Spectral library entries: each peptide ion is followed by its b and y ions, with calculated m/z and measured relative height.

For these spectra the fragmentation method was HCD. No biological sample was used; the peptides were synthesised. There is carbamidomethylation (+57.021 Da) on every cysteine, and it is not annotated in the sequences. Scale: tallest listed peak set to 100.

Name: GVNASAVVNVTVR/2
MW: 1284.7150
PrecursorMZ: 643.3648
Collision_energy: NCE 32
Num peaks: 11
157.097 24 b2
175.119 21 y1
271.140 52 b3
342.177 20 b4
375.235 30 y3
474.303 17 y4
588.346 46 y5
687.415 80 y6
857.520 61 y8
944.552 100 y9
1015.589 37 y10

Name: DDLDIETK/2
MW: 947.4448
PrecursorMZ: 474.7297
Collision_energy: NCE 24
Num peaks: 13
147.113 19 y1
231.061 57 b2
248.160 19 y2
344.145 8 b3
359.703 10 y6²⁺
377.203 13 y3
417.216 7 y7²⁺
459.172 11 b4
490.287 36 y4
572.256 5 b5
605.314 100 y5
718.398 81 y6
833.425 7 y7

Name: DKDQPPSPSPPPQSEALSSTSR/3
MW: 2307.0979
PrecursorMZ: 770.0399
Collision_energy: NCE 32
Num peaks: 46
175.119 2 y1
244.129 3 b2
262.151 1 y2
359.156 3 b3
361.196 1 y7²⁺
363.199 2 y3
384.680 1 b7²⁺
433.206 1 b8²⁺
450.231 6 y4
476.722 2 b9²⁺
487.215 17 b4
525.249 4 b10²⁺
533.262 1 y10²⁺
537.263 20 y5
573.775 5 b11²⁺
581.789 16 y11²⁺
584.267 6 b5
622.301 3 b12²⁺
630.315 70 y12²⁺
650.347 18 y6
678.841 100 y13²⁺
681.320 2 b6
686.331 2 b13²⁺
721.384 20 y7
729.847 1 b14²⁺
768.352 11 b7
770.884 6 y15²⁺
794.368 1 b15²⁺
814.400 1 y16²⁺
829.886 1 b16²⁺
850.427 9 y8
862.926 2 y17²⁺
865.405 3 b8
886.429 2 b17²⁺
911.453 42 y18²⁺
937.458 27 y9
952.437 29 b9
1049.490 4 b10
1065.517 7 y10
1146.543 2 b11
1162.570 34 y11
1259.623 20 y12
1356.675 5 y13
1371.654 1 b13
1443.707 1 y14
1540.760 1 y15

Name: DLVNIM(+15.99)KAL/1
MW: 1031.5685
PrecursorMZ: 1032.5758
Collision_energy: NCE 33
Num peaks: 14
203.139 1 y2
229.118 51 b2
328.187 52 b3
331.234 36 y3
442.230 100 b4
478.269 39 y4
555.314 52 b5
591.353 13 y5
702.349 8 b6
705.396 15 y6
804.465 5 y7
830.444 2 b7
901.481 18 b8
917.549 2 y8